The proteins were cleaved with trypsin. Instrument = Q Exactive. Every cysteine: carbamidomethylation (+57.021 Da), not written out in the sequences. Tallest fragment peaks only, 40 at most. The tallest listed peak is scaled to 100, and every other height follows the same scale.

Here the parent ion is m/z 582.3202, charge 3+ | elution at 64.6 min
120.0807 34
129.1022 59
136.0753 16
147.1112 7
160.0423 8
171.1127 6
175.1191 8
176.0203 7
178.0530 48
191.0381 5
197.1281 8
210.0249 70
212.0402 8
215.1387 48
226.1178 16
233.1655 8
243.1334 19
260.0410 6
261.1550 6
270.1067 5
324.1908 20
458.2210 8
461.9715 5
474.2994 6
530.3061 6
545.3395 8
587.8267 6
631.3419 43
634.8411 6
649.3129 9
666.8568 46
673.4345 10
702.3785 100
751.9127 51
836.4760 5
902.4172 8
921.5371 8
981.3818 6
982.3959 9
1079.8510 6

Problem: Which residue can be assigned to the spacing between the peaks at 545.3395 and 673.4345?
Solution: Peak-to-peak difference 128.0950; matches lysine (K), residue mass 128.0950.

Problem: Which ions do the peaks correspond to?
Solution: y13^2 = 702.3785; y14^2 = 751.9127; a2 = 215.1387; y12^2 = 666.8568; y11^2 = 631.3419; b3-H2O = 324.1908; b2 = 243.1334; y6 = 673.4345; y1 = 175.1191; y5 = 545.3395; y4 = 474.2994; y10^2 = 587.8267; VA internal = 171.1127

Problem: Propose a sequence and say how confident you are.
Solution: ELVAASEDEKKAVLSR
Conf.: 0.99

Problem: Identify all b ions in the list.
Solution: b2.

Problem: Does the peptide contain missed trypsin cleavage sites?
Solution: 2 left uncut: after K10 and K11.

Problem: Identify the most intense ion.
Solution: The peak at m/z 702.3785 comes from y13^2, that is, the last 13 residues (AASEDEKKAVLSR), charge 2+.

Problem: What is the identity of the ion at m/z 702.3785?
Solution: m/z 702.3785 is assigned as y13^2, that is, the last 13 residues (AASEDEKKAVLSR), charge 2+.